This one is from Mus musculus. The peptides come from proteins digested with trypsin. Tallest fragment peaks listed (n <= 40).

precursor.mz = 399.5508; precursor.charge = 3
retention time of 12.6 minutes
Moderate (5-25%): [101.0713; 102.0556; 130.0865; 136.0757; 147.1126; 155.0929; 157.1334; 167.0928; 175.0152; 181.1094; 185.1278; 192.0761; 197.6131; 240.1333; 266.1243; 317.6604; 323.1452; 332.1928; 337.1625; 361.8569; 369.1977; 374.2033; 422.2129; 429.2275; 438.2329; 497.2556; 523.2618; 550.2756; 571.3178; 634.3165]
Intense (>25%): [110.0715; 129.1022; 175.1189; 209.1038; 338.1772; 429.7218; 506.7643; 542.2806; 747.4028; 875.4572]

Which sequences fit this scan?
IAHQLHQH(cam)R
Estimated confidence: highly likely
Not ruled out: none

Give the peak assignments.
175.1189 y1
369.1977 y2
497.2556 y3
634.3165 y4
317.6604 y4(2+)
747.4028 y5
374.2033 y5(2+)
875.4572 y6
438.2329 y6(2+)
506.7643 y7(2+)
338.1772 y7(3+)
542.2806 y8(2+)
361.8569 y8(3+)
185.1278 b2
429.7218 y6-17(2+)
157.1334 a2
181.1094 internal-AH-28
209.1038 internal-AH
266.1243 internal-HQ
323.1452 internal-QH(cam)
337.1625 internal-AHQ
101.0713 Imm-Q
110.0715 Imm-H